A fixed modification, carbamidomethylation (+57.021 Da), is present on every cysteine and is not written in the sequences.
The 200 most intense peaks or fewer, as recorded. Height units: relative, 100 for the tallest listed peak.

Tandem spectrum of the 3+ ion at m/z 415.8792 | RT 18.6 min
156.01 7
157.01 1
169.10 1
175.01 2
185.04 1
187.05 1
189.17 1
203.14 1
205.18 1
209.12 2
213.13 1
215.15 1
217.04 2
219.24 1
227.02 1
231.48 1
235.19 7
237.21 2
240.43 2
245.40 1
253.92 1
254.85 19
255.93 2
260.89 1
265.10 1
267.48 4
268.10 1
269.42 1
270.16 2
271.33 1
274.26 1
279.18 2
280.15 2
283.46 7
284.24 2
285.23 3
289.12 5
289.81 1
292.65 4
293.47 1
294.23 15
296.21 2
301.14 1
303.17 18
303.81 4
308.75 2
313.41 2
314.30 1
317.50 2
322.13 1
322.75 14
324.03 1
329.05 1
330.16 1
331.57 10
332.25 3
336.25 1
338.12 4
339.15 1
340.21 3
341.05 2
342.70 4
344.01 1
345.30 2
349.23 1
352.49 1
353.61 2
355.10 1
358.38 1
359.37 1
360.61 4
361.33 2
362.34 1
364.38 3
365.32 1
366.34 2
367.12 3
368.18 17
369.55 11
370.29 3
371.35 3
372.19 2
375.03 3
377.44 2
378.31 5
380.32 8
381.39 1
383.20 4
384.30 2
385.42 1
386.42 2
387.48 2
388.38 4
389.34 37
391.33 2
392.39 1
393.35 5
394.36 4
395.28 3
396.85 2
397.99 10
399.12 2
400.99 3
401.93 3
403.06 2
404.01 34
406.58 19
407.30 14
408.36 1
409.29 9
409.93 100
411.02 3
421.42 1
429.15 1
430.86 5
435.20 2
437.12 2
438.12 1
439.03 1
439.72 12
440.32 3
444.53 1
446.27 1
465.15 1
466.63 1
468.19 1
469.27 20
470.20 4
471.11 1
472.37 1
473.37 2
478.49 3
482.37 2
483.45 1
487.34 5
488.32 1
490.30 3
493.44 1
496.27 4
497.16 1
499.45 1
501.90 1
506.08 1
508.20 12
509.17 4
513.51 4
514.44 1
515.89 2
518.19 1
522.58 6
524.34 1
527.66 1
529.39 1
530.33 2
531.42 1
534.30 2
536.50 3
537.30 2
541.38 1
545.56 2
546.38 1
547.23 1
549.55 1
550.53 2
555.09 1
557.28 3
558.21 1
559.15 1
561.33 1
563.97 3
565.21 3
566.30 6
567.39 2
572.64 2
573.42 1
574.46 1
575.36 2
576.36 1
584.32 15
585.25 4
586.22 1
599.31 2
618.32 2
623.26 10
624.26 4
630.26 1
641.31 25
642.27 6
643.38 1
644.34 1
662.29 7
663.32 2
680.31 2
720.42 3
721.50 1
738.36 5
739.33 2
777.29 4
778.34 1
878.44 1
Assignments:
  156.01 y1+
  368.18 y3+
  469.27 y4+
  584.32 y5+
  641.31 y6+
  738.36 y7+
  369.55 y7++
  340.21 b3+
  508.20 b5+
  254.85 b5++
  303.17 b6++
  662.29 b7+
  331.57 b7++
  777.29 b8+
  389.34 b8++
  439.72 b9++
  566.30 y5-H2O+
  623.26 y6-H2O+
  409.29 y8-H2O++
  294.23 b6-H2O++
  322.75 b7-H2O++
  380.32 b8-H2O++
  409.93 precursor-H2O+++
  470.20 y4+ M+1
  509.17 b5+ M+1
  567.39 y5-H2O+ M+1
  585.25 y5+ M+1
  624.26 y6-H2O+ M+1
  642.27 y6+ M+1
  663.32 b7+ M+1
  739.33 y7+ M+1
  778.34 b8+ M+1
Match: TTHAPPGDTLVH
Certainty: 99%
Share of listed intensity explained: 51% | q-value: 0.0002 | Observed mass: 1244.616 Da | Specificity: one end was not made by the enzyme | Residues whose order the peaks leave open: T1-H3, A4-P5, L10-V11

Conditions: Conditions of this sample: run type: standard; material: synthetic tryptic peptide pool. Recorded with CID fragmentation (instrument: Orbitrap Fusion ETD). Fragment m/z values are accurate only to about 0.5. Material: synthetic peptides.